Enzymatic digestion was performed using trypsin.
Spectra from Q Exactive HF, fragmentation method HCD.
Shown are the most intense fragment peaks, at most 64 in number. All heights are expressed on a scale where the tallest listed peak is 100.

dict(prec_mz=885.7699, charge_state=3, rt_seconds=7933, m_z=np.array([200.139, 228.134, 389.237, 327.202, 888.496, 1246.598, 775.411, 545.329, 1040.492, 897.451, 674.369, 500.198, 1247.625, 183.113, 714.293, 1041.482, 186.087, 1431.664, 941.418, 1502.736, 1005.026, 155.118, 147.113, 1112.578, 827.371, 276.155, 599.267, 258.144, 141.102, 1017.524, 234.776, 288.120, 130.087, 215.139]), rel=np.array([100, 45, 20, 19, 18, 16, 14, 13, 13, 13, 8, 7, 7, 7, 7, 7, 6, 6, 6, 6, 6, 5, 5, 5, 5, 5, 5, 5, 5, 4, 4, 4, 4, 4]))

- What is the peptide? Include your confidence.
  NIVDPDTGEVLANANDELTEGVLEK
Chance of being right: 0.99

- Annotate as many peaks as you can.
  147.113,y1
276.155,y2
389.237,y3
545.329,y5
674.369,y6
775.411,y7
888.496,y8
1246.598,y11
1502.736,y14
228.134,b2
327.202,b3
941.418,b9
1040.492,b10
130.087,y1-NH3
258.144,y2-H2O
200.139,a2
186.087,internal AN
215.139,internal LT
288.120,internal TGE
500.198,internal PDTGE
599.267,internal PDTGEV